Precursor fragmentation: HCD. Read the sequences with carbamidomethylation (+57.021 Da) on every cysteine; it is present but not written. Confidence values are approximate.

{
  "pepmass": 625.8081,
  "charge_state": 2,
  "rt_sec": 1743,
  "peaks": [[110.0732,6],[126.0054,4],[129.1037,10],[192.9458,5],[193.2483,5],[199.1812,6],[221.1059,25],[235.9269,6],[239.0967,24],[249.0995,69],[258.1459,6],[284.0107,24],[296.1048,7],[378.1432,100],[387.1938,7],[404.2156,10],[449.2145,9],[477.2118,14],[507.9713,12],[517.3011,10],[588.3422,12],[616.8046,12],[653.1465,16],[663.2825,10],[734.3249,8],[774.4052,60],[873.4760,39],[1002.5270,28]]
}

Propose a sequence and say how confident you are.
(pyro)-QHEVGEAIQEK - almost certain, 99%

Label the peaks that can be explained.
110.0732 [imm H], 129.1037 [y1-H2O], 221.1059 [a2], 249.0995 [b2], 258.1459 [y2-H2O], 378.1432 [b3], 387.1938 [y3-NH3], 404.2156 [y3], 449.2145 [a4], 477.2118 [b4], 517.3011 [y4], 588.3422 [y5], 616.8046 [precursor-H2O^2], 663.2825 [b6], 734.3249 [b7], 774.4052 [y7], 873.4760 [y8], 1002.5270 [y9]